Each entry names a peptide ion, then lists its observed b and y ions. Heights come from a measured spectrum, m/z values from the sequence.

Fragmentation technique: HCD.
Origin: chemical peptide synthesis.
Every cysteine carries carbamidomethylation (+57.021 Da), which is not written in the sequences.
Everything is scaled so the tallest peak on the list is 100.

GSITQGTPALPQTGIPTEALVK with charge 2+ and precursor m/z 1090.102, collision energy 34
[147.113,8] = y1
[246.181,6] = y2
[258.145,8] = b3
[359.193,14] = b4
[359.265,5] = y3
[430.302,7] = y4
[559.345,3] = y5
[627.359,5] = y12²⁺
[645.320,6] = b7
[757.445,100] = y7
[813.410,3] = b9
[870.529,5] = y8
[926.494,3] = b10
[927.551,9] = y9
[1028.599,12] = y10
[1253.710,90] = y12
[1366.794,7] = y13
[1534.884,43] = y15
[1692.953,6] = y17

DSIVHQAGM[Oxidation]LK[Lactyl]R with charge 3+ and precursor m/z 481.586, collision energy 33
[175.119,69] = y1
[203.066,38] = b2
[244.663,4] = y3²⁺
[316.150,8] = b3
[318.181,4] = y4²⁺
[346.692,1] = y5²⁺
[375.235,53] = y2
[415.219,1] = b4
[446.239,3] = y7²⁺
[488.319,82] = y3
[514.769,100] = y8²⁺
[552.278,5] = b5
[564.303,37] = y9²⁺
[620.845,14] = y10²⁺
[635.354,18] = y4
[664.361,6] = y11²⁺
[680.336,12] = b6
[692.376,46] = y5
[751.373,5] = b7
[763.413,59] = y6
[808.395,14] = b8
[891.472,86] = y7
[955.430,3] = b9
[1028.531,12] = y8
[1127.599,1] = y9

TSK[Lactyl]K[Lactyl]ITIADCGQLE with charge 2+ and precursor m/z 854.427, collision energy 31
[148.060,35] = y1
[189.087,1] = b2
[261.145,100] = y2
[389.203,33] = y3
[446.225,4] = y4
[458.771,5] = b7²⁺
[494.290,8] = b8²⁺
[551.803,2] = b9²⁺
[589.319,77] = b4
[702.403,33] = b5
[780.901,1] = b13²⁺
[803.451,16] = b6
[803.903,1] = y13²⁺
[905.403,1] = y8
[916.535,12] = b7
[987.572,3] = b8
[1102.599,2] = b9
[1119.535,1] = y10
[1262.630,1] = b10
[1319.651,1] = y11

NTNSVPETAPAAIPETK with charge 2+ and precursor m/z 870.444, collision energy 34
[147.113,4] = y1
[216.098,85] = b2
[248.160,26] = y2
[330.141,8] = b3
[417.173,34] = b4
[474.256,100] = y4
[587.340,9] = y5
[658.377,7] = y6
[826.467,22] = y8
[998.552,5] = y10
[1224.647,48] = y12

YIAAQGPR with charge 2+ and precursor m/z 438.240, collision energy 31
[175.119,21] = y1
[229.130,1] = y4²⁺
[264.648,1] = y5²⁺
[272.172,1] = y2
[277.155,12] = b2
[300.167,1] = y6²⁺
[329.193,6] = y3
[348.192,5] = b3
[419.229,1] = b4
[457.252,10] = y4
[528.289,13] = y5
[547.287,3] = b5
[599.326,100] = y6
[604.309,1] = b6
[701.362,2] = b7

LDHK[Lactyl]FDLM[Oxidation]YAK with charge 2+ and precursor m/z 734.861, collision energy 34
[147.113,100] = y1
[218.150,65] = y2
[229.118,21] = b2
[366.177,88] = b3
[381.213,62] = y3
[471.240,14] = b7²⁺
[528.249,16] = y4
[566.293,44] = b4
[620.805,32] = y9²⁺
[641.333,27] = y5
[713.362,36] = b5
[828.389,42] = b6
[903.428,50] = y7
[941.473,45] = b7
[1088.508,29] = b8
[1103.544,31] = y8

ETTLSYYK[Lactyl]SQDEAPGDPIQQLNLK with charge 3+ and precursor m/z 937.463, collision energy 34
[147.113,22] = y1
[231.098,5] = b2
[260.197,15] = y2
[332.145,7] = b3
[374.240,17] = y3
[445.229,2] = b4
[477.293,15] = y8²⁺
[487.324,18] = y4
[532.261,3] = b5
[534.806,3] = y9²⁺
[611.843,50] = y11²⁺
[615.382,17] = y5
[647.362,3] = y12²⁺
[695.325,5] = b6
[743.441,30] = y6
[856.525,9] = y7
[858.388,4] = b7
[953.578,99] = y8
[1058.504,4] = b8
[1068.605,12] = y9
[1125.626,23] = y10
[1222.679,100] = y11
[1293.716,6] = y12
[1537.786,3] = y14

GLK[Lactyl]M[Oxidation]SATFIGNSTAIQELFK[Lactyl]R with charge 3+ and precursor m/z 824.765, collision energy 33
[171.113,6] = b2
[175.119,29] = y1
[261.655,1] = y3²⁺
[318.197,1] = y4²⁺
[371.229,34] = b3
[375.235,25] = y2
[446.748,3] = y6²⁺
[462.728,2] = b8²⁺
[503.290,1] = y7²⁺
[518.264,11] = b4
[519.270,5] = b9²⁺
[522.303,50] = y3
[547.781,2] = b10²⁺
[604.803,1] = b11²⁺
[605.296,5] = b5
[635.388,46] = y4
[676.333,9] = b6
[718.381,1] = y12²⁺
[764.430,60] = y5
[777.381,11] = b7
[892.489,100] = y6
[919.454,1] = b17²⁺
[924.450,15] = b8
[1005.573,76] = y7
[1037.534,9] = b9
[1049.530,1] = b19²⁺
[1051.533,1] = y18²⁺
[1076.610,58] = y8
[1094.555,4] = b10
[1177.658,34] = y9
[1208.598,2] = b11
[1264.690,19] = y10
[1378.733,10] = y11
[1435.754,34] = y12
[1467.715,2] = b14
[1548.838,4] = y13
[1580.799,1] = b15
[1695.906,1] = y14

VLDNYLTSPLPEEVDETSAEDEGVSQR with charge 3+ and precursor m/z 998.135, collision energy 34
[175.119,51] = y1
[213.160,12] = b2
[303.178,12] = y2
[390.210,89] = y3
[442.230,8] = b4
[489.278,12] = y4
[546.299,66] = y5
[605.293,15] = b5
[675.342,72] = y6
[718.377,15] = b6
[790.369,70] = y7
[819.425,7] = b7
[906.457,10] = b8
[919.412,91] = y8
[990.449,81] = y9
[1077.481,100] = y10
[1116.594,23] = b10
[1178.528,73] = y11
[1307.571,25] = y12
[1422.598,38] = y13
[1471.731,9] = b13
[1521.666,11] = y14
[1876.804,11] = y17

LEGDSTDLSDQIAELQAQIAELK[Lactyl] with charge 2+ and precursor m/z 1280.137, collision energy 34
[243.134,64] = b2
[300.155,38] = b3
[415.182,29] = b4
[461.261,48] = y3
[532.298,100] = y4
[645.382,52] = y5
[718.289,56] = b7
[773.440,34] = y6
[844.477,43] = y7
[1085.620,51] = y9
[1214.663,44] = y10
[1285.700,97] = y11
[1398.784,29] = y12
[1728.901,32] = y15

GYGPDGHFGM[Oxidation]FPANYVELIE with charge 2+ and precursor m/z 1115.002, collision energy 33
[148.060,18] = y1
[261.145,44] = y2
[278.114,40] = b3
[640.264,22] = b12²⁺
[684.274,17] = b7
[732.804,45] = b14²⁺
[814.335,100] = b15²⁺
[831.342,29] = b8
[1035.399,61] = b10
[1182.467,95] = b11
[1350.557,52] = b13

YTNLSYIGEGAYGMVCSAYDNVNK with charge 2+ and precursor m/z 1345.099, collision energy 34
[147.113,10] = y1
[261.156,74] = y2
[265.118,27] = b2
[360.224,16] = y3
[379.161,100] = b3
[474.267,65] = y4
[492.245,47] = b4
[579.277,38] = b5
[589.294,73] = y5
[679.297,22] = y12²⁺
[742.341,26] = b6
[752.357,82] = y6
[823.394,41] = y7
[855.425,18] = b7
[910.427,60] = y8
[1041.489,5] = b9
[1070.457,87] = y9
[1169.526,54] = y10
[1300.566,20] = y11
[1357.588,70] = y12
[1520.651,32] = y13
[1520.673,32] = b14
[1591.688,9] = y14
[1648.709,44] = y15
[1777.752,11] = y16
[1834.773,44] = y17
[1947.858,11] = y18

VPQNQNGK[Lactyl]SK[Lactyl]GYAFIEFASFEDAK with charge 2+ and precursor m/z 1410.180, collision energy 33
[147.113,34] = y1
[197.128,34] = b2
[218.150,86] = y2
[325.187,31] = b3
[333.177,38] = y3
[439.230,26] = b4
[462.219,35] = y4
[567.289,44] = b5
[609.288,40] = y5
[696.320,95] = y6
[767.357,79] = y7
[914.425,100] = y8
[1043.468,88] = y9
[1156.552,52] = y10
[1303.620,52] = y11
[1374.658,24] = y12
[1594.742,40] = y14

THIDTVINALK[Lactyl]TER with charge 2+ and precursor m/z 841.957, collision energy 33
[175.119,16] = y1
[239.114,100] = b2
[304.162,6] = y2
[352.198,34] = b3
[405.209,6] = y3
[467.225,15] = b4
[568.273,6] = b5
[605.325,4] = y4
[667.341,6] = b6
[718.409,7] = y5
[780.425,3] = b7
[789.446,7] = y6
[791.433,2] = y13²⁺
[903.489,22] = y7
[965.505,3] = b9
[1016.573,39] = y8
[1078.589,2] = b10
[1115.642,19] = y9
[1216.690,29] = y10
[1331.717,62] = y11
[1444.801,62] = y12